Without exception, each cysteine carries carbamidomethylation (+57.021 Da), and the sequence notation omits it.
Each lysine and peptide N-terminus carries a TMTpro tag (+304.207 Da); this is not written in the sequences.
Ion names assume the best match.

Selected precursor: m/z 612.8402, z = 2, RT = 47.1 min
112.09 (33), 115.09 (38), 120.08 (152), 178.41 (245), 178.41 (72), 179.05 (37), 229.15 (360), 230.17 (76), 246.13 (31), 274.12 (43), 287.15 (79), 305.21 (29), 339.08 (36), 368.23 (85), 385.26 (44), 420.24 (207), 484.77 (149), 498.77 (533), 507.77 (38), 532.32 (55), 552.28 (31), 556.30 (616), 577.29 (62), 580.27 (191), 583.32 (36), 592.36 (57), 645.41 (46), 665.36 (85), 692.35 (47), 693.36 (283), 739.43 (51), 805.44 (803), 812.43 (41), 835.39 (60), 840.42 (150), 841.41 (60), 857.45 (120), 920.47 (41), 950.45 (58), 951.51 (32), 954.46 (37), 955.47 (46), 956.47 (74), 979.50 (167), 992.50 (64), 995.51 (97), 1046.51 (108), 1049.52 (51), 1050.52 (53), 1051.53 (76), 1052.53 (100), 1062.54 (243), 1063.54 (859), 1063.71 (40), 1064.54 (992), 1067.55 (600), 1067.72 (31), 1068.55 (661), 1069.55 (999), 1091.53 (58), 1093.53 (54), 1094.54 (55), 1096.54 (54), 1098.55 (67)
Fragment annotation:
- R-NH3 immonium, 112.09
- F immonium, 120.08
- y2, 229.15
- cleaved tag, 305.21
- y3-NH3, 368.23
- y3, 385.26
- b1, 420.24
- b5^2, 498.77
- y4, 532.32
- a2, 552.28
- int. CLFR, 577.29
- b2, 580.27
- y5, 645.41
- a3, 665.36
- b3, 693.36
- y6, 805.44
- a4, 812.43
- b4, 840.42
- b5-NH3, 979.50
Best candidate: DCLFRPL
Confidence: 98%
Modified residues: only the fixed ones; Theoretical neutral mass: 1223.6657 Da; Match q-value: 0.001; Source protein: Cullin-1 (CUL1, Q13616); Neutral mass: 1223.666 Da

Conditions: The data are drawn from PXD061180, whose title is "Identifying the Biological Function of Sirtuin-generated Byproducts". The sample was taken from Homo sapiens. The peptides come from proteins digested with trypsin. Recorded with HCD fragmentation (instrument: Orbitrap Fusion Lumos).